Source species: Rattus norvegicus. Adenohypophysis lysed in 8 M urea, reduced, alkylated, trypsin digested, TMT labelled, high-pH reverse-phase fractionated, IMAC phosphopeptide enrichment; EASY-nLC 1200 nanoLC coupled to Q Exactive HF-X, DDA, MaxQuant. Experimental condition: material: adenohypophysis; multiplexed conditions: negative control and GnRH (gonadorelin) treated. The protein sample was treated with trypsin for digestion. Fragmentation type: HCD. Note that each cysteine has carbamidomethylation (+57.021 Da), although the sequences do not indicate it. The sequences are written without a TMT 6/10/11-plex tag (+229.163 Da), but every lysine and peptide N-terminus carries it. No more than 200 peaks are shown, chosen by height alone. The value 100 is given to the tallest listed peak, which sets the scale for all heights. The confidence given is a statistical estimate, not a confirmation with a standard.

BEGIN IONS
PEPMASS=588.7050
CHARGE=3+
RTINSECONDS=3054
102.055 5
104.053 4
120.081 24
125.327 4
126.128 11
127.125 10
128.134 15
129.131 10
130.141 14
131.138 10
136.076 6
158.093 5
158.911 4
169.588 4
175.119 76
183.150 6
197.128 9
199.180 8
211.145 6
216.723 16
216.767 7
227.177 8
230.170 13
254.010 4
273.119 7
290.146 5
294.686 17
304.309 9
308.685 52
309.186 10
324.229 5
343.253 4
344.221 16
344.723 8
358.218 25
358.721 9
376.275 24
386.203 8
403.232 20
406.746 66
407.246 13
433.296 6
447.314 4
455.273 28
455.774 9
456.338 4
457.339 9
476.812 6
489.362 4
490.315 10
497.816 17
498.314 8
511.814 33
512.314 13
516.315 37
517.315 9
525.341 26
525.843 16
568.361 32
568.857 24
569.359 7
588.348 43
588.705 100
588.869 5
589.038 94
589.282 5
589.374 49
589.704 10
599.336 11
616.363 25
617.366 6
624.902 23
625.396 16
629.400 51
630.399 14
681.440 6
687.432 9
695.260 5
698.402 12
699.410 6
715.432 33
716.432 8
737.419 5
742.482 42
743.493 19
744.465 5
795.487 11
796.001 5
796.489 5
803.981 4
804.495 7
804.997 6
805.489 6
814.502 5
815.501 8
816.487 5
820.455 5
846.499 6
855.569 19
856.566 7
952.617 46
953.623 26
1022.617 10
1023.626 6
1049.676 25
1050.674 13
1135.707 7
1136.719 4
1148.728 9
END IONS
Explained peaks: p^3 (588.705), p^3+i (589.038), y1 (175.119), b5^2 (406.746), b3^2 (308.685), y5 (629.400), p^3+2i (589.374), y8 (952.617), y6 (742.482), y4 (516.315), b7^2 (511.814), b4 (715.432), b8^2 (568.361), b6^2 (455.273), y9^2 (525.341), y8+i (953.623), y9 (1049.676), b4^2 (358.218), b3 (616.363), b8^2+i (568.857), b9^2 (624.902), y3 (403.232), y7 (855.569), y9^2+i (525.843), reporter (128.134), reporter (130.141), y5+i (630.399), y9+i (1050.674), b5^2+i (407.246), b7^2+i (512.314), tag ion (230.170), b4-NH3 (698.402), b12^2 (795.487), reporter (126.128), b3-NH3 (599.336), reporter (131.138), reporter (129.131), p^3+3i (589.704), b7 (1022.617), reporter (127.125), b3^2+i (309.186), b4^2+i (358.721), internal-VP (197.128), a4 (687.432), b6^2+i (455.774), y4+i (517.315), y3-NH3 (386.203), internal-LL (227.177), internal-LL-CO (199.180), b4+i (716.432), y2-NH3 (273.119), y7+i (856.566), b8^2+2i (569.359), b8 (1135.707), b7+i (1023.626), b10^2 (681.440), y8^2 (476.812), b4-NH3+i (699.410), internal-PL (211.145), b3+i (617.366), internal-PL-CO (183.150), E immonium (102.055), internal-PLL (324.229), y1-NH3 (158.093), y2 (290.146), b8+i (1136.719)
Top candidate: RTEVPPLLLILDR
Certainty: secure, 99%
Modifications: only the fixed ones; Calculated mass: 1763.0872 Da; Share of listed intensity explained: 78%; Backbone bonds with an ion: 10 of 12; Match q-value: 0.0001; Source protein: Vacuolar protein sorting-associated protein 45 (Vps45, O08700); Species: Rattus norvegicus; Precursor neutral mass: 1763.093 Da